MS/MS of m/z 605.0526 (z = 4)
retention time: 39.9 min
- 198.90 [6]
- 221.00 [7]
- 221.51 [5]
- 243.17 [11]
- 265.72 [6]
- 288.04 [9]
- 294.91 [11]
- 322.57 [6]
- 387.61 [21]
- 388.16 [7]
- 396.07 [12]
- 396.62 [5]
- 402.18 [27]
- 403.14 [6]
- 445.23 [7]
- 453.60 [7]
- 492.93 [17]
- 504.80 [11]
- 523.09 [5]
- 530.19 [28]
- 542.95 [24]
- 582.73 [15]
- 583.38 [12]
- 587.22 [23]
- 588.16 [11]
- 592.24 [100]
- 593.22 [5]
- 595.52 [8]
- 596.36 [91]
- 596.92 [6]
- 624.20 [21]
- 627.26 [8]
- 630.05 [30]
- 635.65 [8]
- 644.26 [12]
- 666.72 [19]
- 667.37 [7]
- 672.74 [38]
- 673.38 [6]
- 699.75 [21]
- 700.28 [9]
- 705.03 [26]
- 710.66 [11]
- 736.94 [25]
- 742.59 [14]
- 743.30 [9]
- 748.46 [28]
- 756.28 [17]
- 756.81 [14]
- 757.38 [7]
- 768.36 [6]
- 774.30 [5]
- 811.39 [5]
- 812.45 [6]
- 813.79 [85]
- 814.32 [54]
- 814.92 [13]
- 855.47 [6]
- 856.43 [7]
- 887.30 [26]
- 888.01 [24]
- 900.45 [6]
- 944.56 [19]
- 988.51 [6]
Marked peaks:
y2 +IR	288.04
y3 +N	402.18
y4 +Q	530.19
y4++	265.72
y5 +N	644.26
b12++	699.75
b13++ +I	756.28
b13+++	504.80
b14++ +D	813.79
b15++ +F	887.30
b15+++	592.24
b16++ +N	944.56
b16+++	630.05
b17+++ +Q	672.74
y5-NH3	627.26
y6-NH3	774.30
b6-NH3	667.37
b5-NH3 or y15-H2O+++	596.36
y3 13C	403.14
Best match: LDDLRAEDHFSVIDFNQNIR
Confidence in the match: 0.99
Modified residues: none
Molecular formula: C105H161N31O35
Calculated mass: 2416.1771 Da
Precursor mass error: +1.7 ppm
Bond coverage: 7 of 19
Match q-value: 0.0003
Source protein: Inter-alpha-trypsin inhibitor heavy chain H2 (ITIH2, P19823)
Location: 337-356
Protein's organism: Homo sapiens
Neutral mass: 2416.181 Da
Cleavage: one end was not made by the enzyme

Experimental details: In terms of species, the sample is from Homo sapiens. Sample details: material: blood serum; extract: monomeric IgA1 fraction. The digest was prepared with trypsin. Instrument = LTQ Orbitrap Velos. Fragment m/z values are accurate only to about 0.5.